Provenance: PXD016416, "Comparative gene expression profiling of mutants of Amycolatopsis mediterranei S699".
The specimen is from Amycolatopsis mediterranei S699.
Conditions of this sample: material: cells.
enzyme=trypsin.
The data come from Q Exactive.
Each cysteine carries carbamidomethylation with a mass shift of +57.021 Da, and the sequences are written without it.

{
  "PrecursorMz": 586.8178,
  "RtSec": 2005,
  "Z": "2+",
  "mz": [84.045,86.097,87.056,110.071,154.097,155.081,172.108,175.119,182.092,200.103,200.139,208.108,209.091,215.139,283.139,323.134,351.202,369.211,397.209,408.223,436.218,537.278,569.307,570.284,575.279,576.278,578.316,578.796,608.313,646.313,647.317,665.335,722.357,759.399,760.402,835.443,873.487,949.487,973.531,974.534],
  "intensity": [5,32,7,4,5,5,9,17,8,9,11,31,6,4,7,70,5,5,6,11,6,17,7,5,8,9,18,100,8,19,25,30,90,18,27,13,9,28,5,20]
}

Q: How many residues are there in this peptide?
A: It contains 11 residues.

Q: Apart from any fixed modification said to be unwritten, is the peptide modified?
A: None to report.

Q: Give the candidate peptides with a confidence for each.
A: QATILAAEAER [99%]

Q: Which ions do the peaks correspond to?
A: {"86.10": "Imm-L/I", "646.31": "y6", "759.40": "y7", "175.12": "y1", "172.11": "a2", "200.10": "b2", "575.28": "y5", "182.09": "b2-H2O", "283.14": "b3-H2O", "397.21": "b4-NH3", "973.53": "y9", "84.05": "Imm-E-H2O"}
Probable co-eluting peptide: QPNLGGAGGFTR, charge 2, m/z 587.80; its peaks: y5 537.28, y6 608.31, y7 665.34, y8 722.36, y9 835.44, y10 949.49